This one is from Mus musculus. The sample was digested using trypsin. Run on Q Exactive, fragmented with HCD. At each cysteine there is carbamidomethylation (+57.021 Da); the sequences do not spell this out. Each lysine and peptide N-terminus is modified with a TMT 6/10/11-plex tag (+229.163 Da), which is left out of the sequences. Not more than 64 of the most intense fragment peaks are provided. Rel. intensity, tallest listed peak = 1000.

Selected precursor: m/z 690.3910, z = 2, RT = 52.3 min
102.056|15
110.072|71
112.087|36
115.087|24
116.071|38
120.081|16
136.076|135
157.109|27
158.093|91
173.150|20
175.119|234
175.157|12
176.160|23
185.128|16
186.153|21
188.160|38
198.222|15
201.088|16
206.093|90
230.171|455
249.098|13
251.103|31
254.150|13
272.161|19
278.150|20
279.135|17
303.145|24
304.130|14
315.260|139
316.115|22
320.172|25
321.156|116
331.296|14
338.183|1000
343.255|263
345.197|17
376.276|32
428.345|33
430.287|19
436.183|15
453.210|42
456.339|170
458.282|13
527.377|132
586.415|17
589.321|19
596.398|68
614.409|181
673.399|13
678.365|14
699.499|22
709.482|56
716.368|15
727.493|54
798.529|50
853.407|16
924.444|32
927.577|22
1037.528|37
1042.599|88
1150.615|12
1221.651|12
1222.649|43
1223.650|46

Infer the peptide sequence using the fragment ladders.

Charge 2+ and m/z 690.3910 put the neutral mass of the precursor at 1378.767 Da.

Take water plus a proton (19.018) as the start and read the y series from the C-terminus:
y1 175.119: +156.101 = R
y2 338.183: +163.064 = Y
y3 453.210: +115.027 = D
y ion 853.407: +400.197 = a stretch of undetermined residues
y ion 924.444: +71.037 = A
y ion 1037.528: +113.084 = L/I
Spacing between the final y ion and MH+: 342.25 = L/I with the terminal +229.16

b ions in order from the N-terminus, measured from a proton (1.007):
b1 343.255: +342.248 = L/I with the terminal +229.16
b2 456.339: +113.084 = L/I
b3 527.377: +71.038 = A
b4 614.409: +87.032 = S
b5 727.493: +113.084 = L/I
b6 798.529: +71.036 = A
b7 927.577: +129.048 = E
b8 1042.599: +115.022 = D
How far from the last b ion to MH+ minus water? 319.17 = a gap that could be R + Y

The assignment is LLASIAEDYR, and calculation gives its mass as 1378.766 Da. The steps do not tell L from I, so the letters chosen there are not shown by the ladders.

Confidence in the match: 99%
Annotation: 102.056 imm E, 112.087 imm R-NH3, 136.076 imm Y, 157.109 y1-H2O, 158.093 y1-NH3, 175.119 y1, 185.128 internal LA, 201.088 internal AE, 230.171 whole tag, 254.150 internal LAS-H2O, 272.161 internal LAS, 315.260 a1, 316.115 internal AED, 320.172 y2-H2O, 321.156 y2-NH3, 338.183 y2, 343.255 b1, 428.345 a2, 436.183 y3-NH3, 453.210 y3, 456.339 b2, 527.377 b3, 586.415 a4, 596.398 b4-H2O, 614.409 b4, 699.499 a5, 709.482 b5-H2O, 727.493 b5, 798.529 b6, 853.407 y7, 924.444 y8, 927.577 b7, 1037.528 y9, 1042.599 b8